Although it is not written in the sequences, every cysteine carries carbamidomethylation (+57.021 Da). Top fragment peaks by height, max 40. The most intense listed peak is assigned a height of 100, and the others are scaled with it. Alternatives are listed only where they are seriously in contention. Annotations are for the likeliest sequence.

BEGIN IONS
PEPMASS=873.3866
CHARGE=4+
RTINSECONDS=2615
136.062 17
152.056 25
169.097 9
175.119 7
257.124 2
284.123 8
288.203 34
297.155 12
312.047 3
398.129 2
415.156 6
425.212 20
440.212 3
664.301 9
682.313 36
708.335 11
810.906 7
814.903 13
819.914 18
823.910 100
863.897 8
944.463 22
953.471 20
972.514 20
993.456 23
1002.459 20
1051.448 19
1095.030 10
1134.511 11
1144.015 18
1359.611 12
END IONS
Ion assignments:
m/z 175.119: y1
m/z 972.514: y9
m/z 1051.448: y18(2+)
m/z 415.156: b5
m/z 682.313: b8
m/z 819.914: y15-98(2+)
m/z 1002.459: y18-98(2+)
m/z 1144.015: y21-98(2+)
m/z 398.129: b5-17
m/z 664.301: b8-18
m/z 284.123: internal DPA
m/z 297.155: internal PAQ
m/z 425.212: internal PAQQ
Matches:
1. GGQGDPAVPAQQPADPST[Phospho]PERQSS[Phospho]PSGSEQLVR (35%)
2. GGQGDPAVPAQQPADPS[Phospho]TPERQSS[Phospho]PSGSEQLVR (10%)
3. GGQGDPAVPAQQPADPST[Phospho]PERQS[Phospho]SPSGSEQLVR (10%)
These differ only in where the modification sits.
Precursor neutral mass: 3489.517 Da

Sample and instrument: The analysed material came from Homo sapiens. Experimental condition: material: cancer cell line. Proteins were subjected to digestion with trypsin. The data come from Q Exactive Plus.